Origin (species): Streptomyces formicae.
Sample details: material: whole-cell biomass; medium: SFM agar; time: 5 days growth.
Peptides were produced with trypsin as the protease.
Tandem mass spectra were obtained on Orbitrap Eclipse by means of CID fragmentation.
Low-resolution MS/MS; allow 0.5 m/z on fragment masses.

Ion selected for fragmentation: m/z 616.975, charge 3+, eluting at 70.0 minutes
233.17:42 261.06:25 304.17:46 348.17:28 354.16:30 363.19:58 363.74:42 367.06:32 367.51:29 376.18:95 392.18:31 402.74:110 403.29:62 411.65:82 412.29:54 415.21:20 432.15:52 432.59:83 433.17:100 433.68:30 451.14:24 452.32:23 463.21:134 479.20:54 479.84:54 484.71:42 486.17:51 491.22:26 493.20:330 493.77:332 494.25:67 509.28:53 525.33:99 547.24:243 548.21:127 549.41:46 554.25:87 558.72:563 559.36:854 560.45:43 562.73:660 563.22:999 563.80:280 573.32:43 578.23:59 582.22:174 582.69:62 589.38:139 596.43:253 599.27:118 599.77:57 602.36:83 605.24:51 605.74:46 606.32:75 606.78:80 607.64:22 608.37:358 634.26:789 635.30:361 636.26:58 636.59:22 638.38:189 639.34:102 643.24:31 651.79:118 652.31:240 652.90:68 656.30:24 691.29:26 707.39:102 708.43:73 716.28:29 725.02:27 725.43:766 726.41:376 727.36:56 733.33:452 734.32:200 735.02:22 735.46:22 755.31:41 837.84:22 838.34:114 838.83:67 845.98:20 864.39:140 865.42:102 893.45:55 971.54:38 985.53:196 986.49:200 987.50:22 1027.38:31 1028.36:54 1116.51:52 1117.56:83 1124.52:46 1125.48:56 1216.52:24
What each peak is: 304.17 (y2), 432.15 (y3), 547.24 (y4), 634.26 (y5), 733.33 (y6), 864.39 (y7), 433.17 (y7 2+), 1027.38 (y8), 1124.52 (y9), 563.22 (y9 2+), 606.32 (y10 2+), 525.33 (b2), 638.38 (b3), 725.43 (b4), 985.53 (b6), 493.20 (b6 2+), 1116.51 (b7), 558.72 (b7 2+), 608.37 (b8 2+), 652.31 (b9 2+), 838.34 (b12 2+), 415.21 (y3-NH3), 707.39 (b4-H2O), 599.27 (b8-H2O 2+), 635.30 (y5 iso1), 639.34 (b3 iso1), 726.41 (b4 iso1), 734.32 (y6 iso1)
Candidate: [+304.2071]-GYLSPYMVSDQER
Assignment confidence: firm
Modifications: a TMTpro tag on the N-terminus | Theoretical neutral mass: 1847.9048 Da | Explained intensity: 54% | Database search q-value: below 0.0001 | Observed mass: 1847.903 Da